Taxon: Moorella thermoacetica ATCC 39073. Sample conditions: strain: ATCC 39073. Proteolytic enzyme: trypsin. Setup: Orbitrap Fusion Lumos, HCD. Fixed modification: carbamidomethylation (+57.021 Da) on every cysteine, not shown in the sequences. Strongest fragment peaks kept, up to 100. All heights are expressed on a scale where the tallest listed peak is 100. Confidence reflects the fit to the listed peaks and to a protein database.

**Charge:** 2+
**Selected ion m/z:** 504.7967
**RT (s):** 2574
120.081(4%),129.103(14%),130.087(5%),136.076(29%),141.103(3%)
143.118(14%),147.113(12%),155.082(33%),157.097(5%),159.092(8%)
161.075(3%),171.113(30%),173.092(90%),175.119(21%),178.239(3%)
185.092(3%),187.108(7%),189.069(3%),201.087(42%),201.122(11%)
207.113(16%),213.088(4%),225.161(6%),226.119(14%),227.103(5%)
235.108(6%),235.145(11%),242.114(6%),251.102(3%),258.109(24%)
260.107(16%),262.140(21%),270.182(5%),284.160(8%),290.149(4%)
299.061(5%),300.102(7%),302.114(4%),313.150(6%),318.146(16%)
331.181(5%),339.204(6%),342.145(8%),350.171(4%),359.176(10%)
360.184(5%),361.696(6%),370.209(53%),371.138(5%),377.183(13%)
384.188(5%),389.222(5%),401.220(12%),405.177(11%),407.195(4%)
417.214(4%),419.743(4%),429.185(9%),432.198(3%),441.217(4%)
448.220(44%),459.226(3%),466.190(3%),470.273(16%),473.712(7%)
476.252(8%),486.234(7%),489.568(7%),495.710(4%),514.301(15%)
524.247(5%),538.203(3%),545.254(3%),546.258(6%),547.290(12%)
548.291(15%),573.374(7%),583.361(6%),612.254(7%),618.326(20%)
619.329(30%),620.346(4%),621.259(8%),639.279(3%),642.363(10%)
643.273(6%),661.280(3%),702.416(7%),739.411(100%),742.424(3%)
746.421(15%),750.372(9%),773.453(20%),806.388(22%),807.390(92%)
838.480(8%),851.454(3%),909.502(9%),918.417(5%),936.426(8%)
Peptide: VAVPQIPER (secure)
PTMs: none
Precursor mass error: +2.4 ppm
Matched intensity: 22%
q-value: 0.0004
Measured neutral mass: 1007.579 Da
Annotation:
- 143.12: a2+
- 171.11: b2+
- 175.12: y1+
- 270.18: b3+
- 339.20: internal-PQI
- 361.70: y6-NH3++
- 370.21: y6++
- 384.19: y3-NH3+
- 419.74: y7++
- 514.30: y4+
- 642.36: y5+
- 739.41: y6+
- 838.48: y7+
Probable co-eluting peptide: AEGMAVWDK (2+), giving y1+ 147.11, b2+ 201.09, b3+ 258.11, y2+ 262.14, y3+ 448.22, y4+ 547.29, y5+ 618.33, y7+ 806.39